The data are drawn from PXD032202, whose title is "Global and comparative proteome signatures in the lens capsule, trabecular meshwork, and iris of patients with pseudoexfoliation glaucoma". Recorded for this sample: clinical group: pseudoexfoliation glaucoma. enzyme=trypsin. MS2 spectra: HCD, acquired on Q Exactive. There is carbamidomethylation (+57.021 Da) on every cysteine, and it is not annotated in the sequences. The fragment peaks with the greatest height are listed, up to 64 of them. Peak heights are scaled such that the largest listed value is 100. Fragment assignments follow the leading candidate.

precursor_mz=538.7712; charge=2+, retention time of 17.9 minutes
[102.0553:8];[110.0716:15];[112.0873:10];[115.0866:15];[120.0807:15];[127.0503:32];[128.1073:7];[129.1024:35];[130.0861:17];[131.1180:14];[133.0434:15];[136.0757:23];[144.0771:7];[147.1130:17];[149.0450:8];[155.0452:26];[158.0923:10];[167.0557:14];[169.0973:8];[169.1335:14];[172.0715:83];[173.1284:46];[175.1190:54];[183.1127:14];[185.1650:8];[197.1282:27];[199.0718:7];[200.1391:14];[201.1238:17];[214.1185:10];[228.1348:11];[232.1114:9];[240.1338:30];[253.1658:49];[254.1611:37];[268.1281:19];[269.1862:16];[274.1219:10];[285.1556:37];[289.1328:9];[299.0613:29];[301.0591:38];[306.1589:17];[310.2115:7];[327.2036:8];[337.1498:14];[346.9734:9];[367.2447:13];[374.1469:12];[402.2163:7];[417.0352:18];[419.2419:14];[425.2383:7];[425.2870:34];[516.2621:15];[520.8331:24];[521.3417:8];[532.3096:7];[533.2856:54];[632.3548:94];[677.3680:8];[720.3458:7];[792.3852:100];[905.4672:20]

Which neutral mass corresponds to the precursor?
Subtract 1.00728 from the m/z and multiply the result by 2: 1075.528 Da.

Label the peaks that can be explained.
175.1190: y1 +R
306.1589: y2 +M
419.2419: y3 +L
533.2856: y4 +N
632.3548: y5 +V
792.3852: y6 +C
905.4672: y7 +L
172.0715: b2 +GN
285.1556: b3 +L
158.0923: y1-NH3
289.1328: y2-NH3
402.2163: y3-NH3
516.2621: y4-NH3
155.0452: b2-NH3
268.1281: b3-NH3
144.0771: a2
200.1391: int(NL-CO)
214.1185: int(VN)
228.1348: int(NL)
274.1219: int(LC)
327.2036: int(VNL)
374.1469: int(CVN)
112.0873: immonium R-NH3
133.0434: immonium C(cam)

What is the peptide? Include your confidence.
GNLCVNLMR
How sure: secure, 99%

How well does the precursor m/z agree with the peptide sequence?
The calculated m/z comes out at 538.7706, for an error of +1.1 ppm.

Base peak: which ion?
It is y6 at m/z 792.3852: the last 6 residues (CVNLMR), charge 1+.

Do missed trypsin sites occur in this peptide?
Missed cleavages: none.

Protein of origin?
Complement C1q subcomponent subunit B (C1QB, P02746), residues 178 to 186.